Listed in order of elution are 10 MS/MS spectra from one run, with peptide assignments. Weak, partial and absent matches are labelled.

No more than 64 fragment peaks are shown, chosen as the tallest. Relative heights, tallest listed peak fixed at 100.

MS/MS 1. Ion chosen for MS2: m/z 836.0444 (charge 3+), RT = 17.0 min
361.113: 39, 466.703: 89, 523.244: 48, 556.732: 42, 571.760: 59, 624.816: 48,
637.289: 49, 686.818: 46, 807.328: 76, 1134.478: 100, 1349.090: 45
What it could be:
* NN[Deamidated]IHHSNNINNVNNVNC[Carbamidomethyl]GDDVK, 25%
* NNIHHSN[Deamidated]NINNVNNVNC[Carbamidomethyl]GDDVK, 10%
* NNIHHSNN[Deamidated]INNVNNVNC[Carbamidomethyl]GDDVK, 10%
* N[Deamidated]NIHHSNNINNVNNVNC[Carbamidomethyl]GDDVK, 10%
Same sequence; the site is what is uncertain.
Explained peaks, assuming the first: 466.703 is b8++ | 523.244 is b9++ | 571.760 is b10-NH3++ | 637.289 is b11++ | 686.818 is b12++ | 807.328 is y7+ | 1134.478 is y10+

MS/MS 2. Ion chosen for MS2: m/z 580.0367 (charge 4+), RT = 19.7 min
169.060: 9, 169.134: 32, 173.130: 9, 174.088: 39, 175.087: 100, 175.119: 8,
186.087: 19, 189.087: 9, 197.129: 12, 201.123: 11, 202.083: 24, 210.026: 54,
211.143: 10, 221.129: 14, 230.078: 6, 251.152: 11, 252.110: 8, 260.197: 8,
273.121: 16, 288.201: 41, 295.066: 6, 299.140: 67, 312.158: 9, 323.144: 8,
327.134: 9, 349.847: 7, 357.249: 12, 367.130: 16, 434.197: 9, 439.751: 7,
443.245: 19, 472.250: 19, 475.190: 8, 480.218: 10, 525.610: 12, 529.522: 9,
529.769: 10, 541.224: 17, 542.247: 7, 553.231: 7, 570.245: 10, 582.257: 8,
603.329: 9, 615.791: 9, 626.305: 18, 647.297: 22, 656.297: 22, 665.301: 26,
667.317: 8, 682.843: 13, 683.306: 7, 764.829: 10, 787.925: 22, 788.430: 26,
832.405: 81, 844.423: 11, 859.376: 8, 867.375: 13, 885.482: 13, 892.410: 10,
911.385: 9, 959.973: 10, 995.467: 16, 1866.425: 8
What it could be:
* NSPVDNDPIIHNDPTSKPNNK via the M+1 peak, 90%
Calculated mass: 2315.1142 Da
Explained peaks: 174.088 is a2+ | 202.083 is b2+ | 299.140 is b3+ | 312.158 is internal-PVD | 327.134 is internal-NDP | 443.245 is y8++ | 472.250 is y4+ | 525.610 is y14+++ | 529.522 is y19++++ | 529.769 is y19++++ 13C | 541.224 is internal-PVDND | 626.305 is y11++ | 682.843 is y12++ | 787.925 is y14++ | 788.430 is y7+ | 885.482 is y8+ | 959.973 is y17++

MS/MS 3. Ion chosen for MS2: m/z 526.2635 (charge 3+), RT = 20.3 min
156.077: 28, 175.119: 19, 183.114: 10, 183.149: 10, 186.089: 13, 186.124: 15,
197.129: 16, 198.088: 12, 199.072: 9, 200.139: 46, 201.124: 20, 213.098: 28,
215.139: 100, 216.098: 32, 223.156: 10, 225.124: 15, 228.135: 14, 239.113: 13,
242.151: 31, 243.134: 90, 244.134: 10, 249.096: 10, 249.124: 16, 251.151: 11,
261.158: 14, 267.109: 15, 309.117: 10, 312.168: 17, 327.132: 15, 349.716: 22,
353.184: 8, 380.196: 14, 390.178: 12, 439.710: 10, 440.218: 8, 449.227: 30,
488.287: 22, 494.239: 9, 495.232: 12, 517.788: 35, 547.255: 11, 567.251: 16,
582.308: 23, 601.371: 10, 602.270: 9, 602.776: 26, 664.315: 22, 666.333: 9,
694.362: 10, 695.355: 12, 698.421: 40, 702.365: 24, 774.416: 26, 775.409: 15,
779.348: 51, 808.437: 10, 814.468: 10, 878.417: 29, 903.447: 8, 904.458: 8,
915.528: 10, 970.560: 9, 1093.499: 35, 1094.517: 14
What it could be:
* LEIQSQVDSQHVGH, 99%
Calculated mass: 1575.7641 Da
Explained peaks: 156.077 is y1+ | 198.088 is internal-QS-H2O | 200.139 is internal-QV-CO | 213.098 is y2+ | 215.139 is a2+ | 216.098 is internal-QS | 225.124 is b2-H2O+ | 228.135 is internal-QV | 242.151 is internal-IQ | 243.134 is b2+ | 312.168 is y3+ | 390.178 is y7++ | 439.710 is y8++ | 449.227 is y4+ | 495.232 is y9-NH3++ | 547.255 is y10++ | 602.776 is y11-NH3++ | 664.315 is y6+ | 779.348 is y7+ | 878.417 is y8+ | 1093.499 is y10+

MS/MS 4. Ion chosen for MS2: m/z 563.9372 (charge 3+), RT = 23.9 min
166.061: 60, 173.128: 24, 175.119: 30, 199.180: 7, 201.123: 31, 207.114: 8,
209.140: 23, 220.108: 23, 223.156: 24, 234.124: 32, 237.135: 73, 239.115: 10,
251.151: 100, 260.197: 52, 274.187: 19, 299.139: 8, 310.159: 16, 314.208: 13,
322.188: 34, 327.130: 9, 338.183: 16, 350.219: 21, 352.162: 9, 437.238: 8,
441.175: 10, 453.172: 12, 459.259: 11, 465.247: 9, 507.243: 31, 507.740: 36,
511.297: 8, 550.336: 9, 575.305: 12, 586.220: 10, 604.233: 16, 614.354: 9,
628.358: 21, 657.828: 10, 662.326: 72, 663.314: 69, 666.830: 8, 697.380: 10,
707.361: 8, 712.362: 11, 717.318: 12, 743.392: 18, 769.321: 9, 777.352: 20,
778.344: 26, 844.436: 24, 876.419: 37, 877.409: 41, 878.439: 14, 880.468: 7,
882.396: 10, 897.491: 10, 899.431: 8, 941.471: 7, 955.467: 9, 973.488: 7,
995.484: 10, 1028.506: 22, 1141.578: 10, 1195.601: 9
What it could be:
* SDHTYIETDK[Biotin]VR, 40%
Explained peaks: 175.119 is y1+ | 274.187 is y2+ | 441.175 is b4+ | 586.220 is b5-H2O+ | 604.233 is b5+ | 628.358 is y3+ | 666.830 is y9-H2O++ | 717.318 is b6+ | 743.392 is y4+ | 844.436 is y5+ | 955.467 is y6-H2O+ | 973.488 is y6+

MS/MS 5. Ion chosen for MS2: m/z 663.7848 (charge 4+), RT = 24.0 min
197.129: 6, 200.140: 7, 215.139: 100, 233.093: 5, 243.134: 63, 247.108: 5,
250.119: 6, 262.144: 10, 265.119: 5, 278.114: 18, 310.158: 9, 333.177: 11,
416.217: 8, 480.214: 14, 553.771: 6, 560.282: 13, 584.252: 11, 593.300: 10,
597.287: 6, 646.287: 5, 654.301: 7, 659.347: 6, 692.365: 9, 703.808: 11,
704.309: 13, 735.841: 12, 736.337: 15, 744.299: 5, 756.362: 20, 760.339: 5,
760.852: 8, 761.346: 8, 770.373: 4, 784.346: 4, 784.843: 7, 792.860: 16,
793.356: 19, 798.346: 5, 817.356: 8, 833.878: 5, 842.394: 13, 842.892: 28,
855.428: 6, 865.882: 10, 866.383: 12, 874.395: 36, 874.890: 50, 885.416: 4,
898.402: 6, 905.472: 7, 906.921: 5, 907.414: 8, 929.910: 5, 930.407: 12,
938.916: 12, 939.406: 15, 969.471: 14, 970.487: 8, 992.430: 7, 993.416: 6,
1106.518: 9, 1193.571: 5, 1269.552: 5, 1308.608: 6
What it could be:
* DNK[Biotin]C[Carbamidomethyl]QFNIDENYDHNDKEK, 40%
Explained peaks: 584.252 is b3+ | 646.287 is y10++ | 703.808 is y11++ | 704.309 is y11++ 13C | 760.339 is y12++ | 770.373 is y6+ | 817.356 is y13++ | 885.416 is y7+

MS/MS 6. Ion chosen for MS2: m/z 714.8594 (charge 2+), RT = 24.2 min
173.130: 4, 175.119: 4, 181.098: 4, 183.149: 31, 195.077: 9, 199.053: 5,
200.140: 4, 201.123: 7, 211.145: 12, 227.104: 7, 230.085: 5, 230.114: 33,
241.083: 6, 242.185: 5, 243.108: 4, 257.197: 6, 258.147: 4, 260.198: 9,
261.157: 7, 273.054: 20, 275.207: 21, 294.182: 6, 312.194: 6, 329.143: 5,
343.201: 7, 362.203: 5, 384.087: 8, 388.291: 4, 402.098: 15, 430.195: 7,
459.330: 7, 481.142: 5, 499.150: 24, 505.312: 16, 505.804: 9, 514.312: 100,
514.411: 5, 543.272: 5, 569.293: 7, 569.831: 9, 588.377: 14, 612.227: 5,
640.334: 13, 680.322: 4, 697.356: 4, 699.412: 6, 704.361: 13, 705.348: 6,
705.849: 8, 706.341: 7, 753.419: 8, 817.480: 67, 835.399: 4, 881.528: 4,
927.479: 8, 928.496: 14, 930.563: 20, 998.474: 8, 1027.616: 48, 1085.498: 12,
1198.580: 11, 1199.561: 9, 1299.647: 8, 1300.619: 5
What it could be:
* C[Pyro-carbamidomethyl]EEPLTQEAIKK, 75%
Explained peaks: 183.149 is internal-PL-CO | 211.145 is internal-PL | 227.104 is internal-EP | 230.114 is internal-TQ | 242.185 is internal-IK | 257.197 is y2-H2O+ | 273.054 is b2+ | 275.207 is y2+ | 294.182 is internal-PLT-H2O | 312.194 is internal-PLT | 343.201 is internal-LTQ | 384.087 is b3-H2O+ | 388.291 is y3+ | 402.098 is b3+ | 430.195 is internal-TQEA | 459.330 is y4+ | 481.142 is b4-H2O+ | 499.150 is b4+ | 505.312 is y9-H2O++ | 514.312 is y9++ | 569.293 is internal-PLTQE | 569.831 is y10-H2O++ | 588.377 is y5+ | 640.334 is internal-PLTQEA | 705.849 is p-H2O++ | 706.341 is p-NH3++ | 817.480 is y7+ | 930.563 is y8+ | 1027.616 is y9+

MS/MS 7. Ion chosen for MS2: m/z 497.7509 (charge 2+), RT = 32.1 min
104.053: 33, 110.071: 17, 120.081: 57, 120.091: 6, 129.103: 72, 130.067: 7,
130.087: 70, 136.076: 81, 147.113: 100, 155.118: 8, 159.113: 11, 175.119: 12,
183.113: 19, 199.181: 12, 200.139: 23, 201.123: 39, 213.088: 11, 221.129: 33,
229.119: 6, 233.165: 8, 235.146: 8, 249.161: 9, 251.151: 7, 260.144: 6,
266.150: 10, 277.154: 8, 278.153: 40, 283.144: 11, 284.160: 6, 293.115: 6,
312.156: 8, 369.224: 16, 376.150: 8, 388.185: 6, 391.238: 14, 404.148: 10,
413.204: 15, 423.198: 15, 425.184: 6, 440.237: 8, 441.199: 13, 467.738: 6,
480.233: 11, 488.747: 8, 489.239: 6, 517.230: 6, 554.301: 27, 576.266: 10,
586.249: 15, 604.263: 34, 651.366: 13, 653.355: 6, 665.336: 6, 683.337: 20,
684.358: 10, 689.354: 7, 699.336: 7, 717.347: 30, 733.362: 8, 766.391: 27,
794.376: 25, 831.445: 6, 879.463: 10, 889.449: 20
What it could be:
* DLT[Dehydrated]EYLMK, 75%
* DLTE[Dehydrated]YLMK, 15%
Same sequence; the site is what is uncertain.
Explained peaks, assuming the first: 104.053 is immonium M | 129.103 is y1-H2O+ | 130.087 is y1-NH3+ | 136.076 is immonium Y | 147.113 is y1+ | 201.123 is a2+ | 213.088 is internal-T[Dehydrated]E | 229.119 is b2+ | 249.161 is internal-YL-CO | 260.144 is y2-H2O+ | 277.154 is internal-YL | 278.153 is y2+ | 284.160 is a3+ | 293.115 is internal-EY | 312.156 is b3+ | 376.150 is internal-T[Dehydrated]EY | 391.238 is y3+ | 413.204 is a4+ | 440.237 is y7++ | 441.199 is b4+ | 488.747 is p-H2O++ | 489.239 is p-NH3++ | 554.301 is y4+ | 576.266 is a5+ | 586.249 is b5-H2O+ | 604.263 is b5+ | 665.336 is y5-H2O+ | 689.354 is a6+ | 699.336 is b6-H2O+ | 717.347 is b6+ | 879.463 is y7+

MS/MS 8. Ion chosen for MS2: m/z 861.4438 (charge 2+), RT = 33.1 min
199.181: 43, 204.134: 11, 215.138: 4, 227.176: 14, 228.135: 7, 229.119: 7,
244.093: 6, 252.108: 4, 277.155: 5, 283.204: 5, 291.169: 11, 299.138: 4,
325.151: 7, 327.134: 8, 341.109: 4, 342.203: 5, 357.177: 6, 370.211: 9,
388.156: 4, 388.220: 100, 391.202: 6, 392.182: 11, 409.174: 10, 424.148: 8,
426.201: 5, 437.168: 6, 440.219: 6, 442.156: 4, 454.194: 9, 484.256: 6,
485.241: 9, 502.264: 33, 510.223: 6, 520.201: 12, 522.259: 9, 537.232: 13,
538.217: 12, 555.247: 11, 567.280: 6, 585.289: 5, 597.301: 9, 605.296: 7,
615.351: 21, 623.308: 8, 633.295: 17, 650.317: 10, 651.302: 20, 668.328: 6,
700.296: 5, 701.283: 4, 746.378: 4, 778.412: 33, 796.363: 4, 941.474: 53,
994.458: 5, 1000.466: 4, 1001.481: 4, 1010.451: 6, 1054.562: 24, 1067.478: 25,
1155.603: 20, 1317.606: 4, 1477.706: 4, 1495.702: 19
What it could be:
* LLDNE[Dehydrated]TLYYLNPSGK, 75%
* LLD[Dehydrated]NETLYYLNPSGK, 10%
* LLDNET[Dehydrated]LYYLNPSGK, 5%
Same sequence; the site is what is uncertain.
Explained peaks, assuming the first: 199.181 is a2+ | 204.134 is y2+ | 215.138 is internal-TL | 227.176 is b2+ | 228.135 is internal-LN | 229.119 is internal-LD | 277.155 is internal-LY | 291.169 is y3+ | 299.138 is internal-NPS | 327.134 is internal-YY | 341.109 is internal-DNE[Dehydrated] | 342.203 is b3+ | 370.211 is y4-H2O+ | 388.220 is y4+ | 440.219 is internal-LYY | 442.156 is internal-DNE[Dehydrated]T | 454.194 is internal-LDNE[Dehydrated] | 484.256 is y5-H2O+ | 485.241 is y5-NH3+ | 502.264 is y5+ | 567.280 is b5+ | 615.351 is y6+ | 650.317 is b6-H2O+ | 651.302 is b6-NH3+ | 668.328 is b6+ | 778.412 is y7+ | 941.474 is y8+ | 1054.562 is y9+ | 1155.603 is y10+ | 1477.706 is y13-H2O+ | 1495.702 is y13+

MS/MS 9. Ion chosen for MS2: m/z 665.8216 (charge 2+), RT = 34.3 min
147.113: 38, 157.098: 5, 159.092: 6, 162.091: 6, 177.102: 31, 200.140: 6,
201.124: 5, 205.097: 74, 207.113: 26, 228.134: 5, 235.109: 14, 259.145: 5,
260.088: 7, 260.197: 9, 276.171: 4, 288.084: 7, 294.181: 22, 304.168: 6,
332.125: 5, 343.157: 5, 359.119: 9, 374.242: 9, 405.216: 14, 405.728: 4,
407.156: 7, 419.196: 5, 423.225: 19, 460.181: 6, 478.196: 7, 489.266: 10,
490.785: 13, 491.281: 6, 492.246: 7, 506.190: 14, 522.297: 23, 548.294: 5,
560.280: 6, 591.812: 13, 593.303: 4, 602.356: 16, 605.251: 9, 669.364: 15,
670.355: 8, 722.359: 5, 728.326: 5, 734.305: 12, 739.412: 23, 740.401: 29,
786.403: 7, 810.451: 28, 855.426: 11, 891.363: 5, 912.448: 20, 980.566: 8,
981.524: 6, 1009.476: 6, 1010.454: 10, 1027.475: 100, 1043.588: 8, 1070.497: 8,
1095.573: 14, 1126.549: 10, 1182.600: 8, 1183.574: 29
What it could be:
* FGVN[Deamidated]GDAFVEFK, 99%
Calculated mass: 1329.6241 Da
Explained peaks: 147.113 is y1+ | 157.098 is internal-GV | 177.102 is a2+ | 205.097 is b2+ | 276.171 is a3+ | 288.084 is internal-N[Deamidated]GD | 294.181 is y2+ | 304.168 is b3+ | 359.119 is internal-N[Deamidated]GDA | 405.216 is y3-H2O+ | 419.196 is b4+ | 423.225 is y3+ | 522.297 is y4+ | 669.364 is y5+ | 740.401 is y6+ | 855.426 is y7+ | 912.448 is y8+ | 1009.476 is y9-H2O+ | 1010.454 is y9-NH3+ | 1027.475 is y9+ | 1126.549 is y10+ | 1183.574 is y11+

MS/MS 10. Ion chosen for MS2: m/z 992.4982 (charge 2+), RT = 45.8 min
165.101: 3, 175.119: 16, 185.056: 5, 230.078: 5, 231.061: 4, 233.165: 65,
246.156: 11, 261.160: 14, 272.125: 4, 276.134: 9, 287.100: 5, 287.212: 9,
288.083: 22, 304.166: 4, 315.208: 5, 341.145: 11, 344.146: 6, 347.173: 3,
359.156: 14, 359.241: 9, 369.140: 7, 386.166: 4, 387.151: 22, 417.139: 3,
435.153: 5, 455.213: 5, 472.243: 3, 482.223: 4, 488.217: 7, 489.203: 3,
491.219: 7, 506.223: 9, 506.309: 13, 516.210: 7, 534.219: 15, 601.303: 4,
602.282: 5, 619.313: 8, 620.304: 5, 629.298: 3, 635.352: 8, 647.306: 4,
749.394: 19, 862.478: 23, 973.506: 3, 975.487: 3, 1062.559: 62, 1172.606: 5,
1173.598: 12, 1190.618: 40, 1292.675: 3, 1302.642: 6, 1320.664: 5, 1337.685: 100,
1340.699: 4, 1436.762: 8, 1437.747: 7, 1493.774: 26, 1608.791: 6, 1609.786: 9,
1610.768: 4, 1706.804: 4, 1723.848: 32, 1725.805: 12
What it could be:
* FIN[Deamidated]DGVFQAELNEFLAR, 90%
Calculated mass: 1982.9738 Da
Explained peaks: 175.119 is y1+ | 231.061 is internal-N[Deamidated]D | 233.165 is a2+ | 246.156 is y2+ | 261.160 is b2+ | 272.125 is internal-DGV | 276.134 is internal-FQ | 288.083 is internal-N[Deamidated]DG | 304.166 is internal-GVF | 344.146 is internal-IN[Deamidated]D | 347.173 is internal-FQA | 359.156 is b3-NH3+ | 359.241 is y3+ | 387.151 is internal-N[Deamidated]DGV | 491.219 is b4+ | 506.309 is y4+ | 619.313 is a6+ | 629.298 is b6-H2O+ | 635.352 is y5+ | 647.306 is b6+ | 749.394 is y6+ | 862.478 is y7+ | 973.506 is y8-H2O+ | 1062.559 is y9+ | 1172.606 is y10-H2O+ | 1173.598 is y10-NH3+ | 1190.618 is y10+ | 1320.664 is y11-NH3+ | 1337.685 is y11+ | 1436.762 is y12+ | 1493.774 is y13+ | 1608.791 is y14+ | 1609.786 is y14+ 13C | 1706.804 is y15-NH3+ | 1723.848 is y15+

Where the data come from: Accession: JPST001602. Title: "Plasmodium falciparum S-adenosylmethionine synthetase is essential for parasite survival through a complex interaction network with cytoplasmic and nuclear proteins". Biotin labelling (50 µM); streptavidin bead enrichment; SP3 tryptic digestion; nanoLC on HSS-T3 C18 with a 40-min gradient; Orbitrap Exploris 480 positive-mode DDA Top10; label-free quantification in MaxQuant; three technical replicates. Recorded for this sample: organism: Plasmodium falciparum; strain: NF54; extract: streptavidin pull-down of biotinylated proteins; method: nanoLC-MS/MS Orbitrap Exploris 480 DDA positive mode. Digestion protease: trypsin. Fragmentation was done with HCD.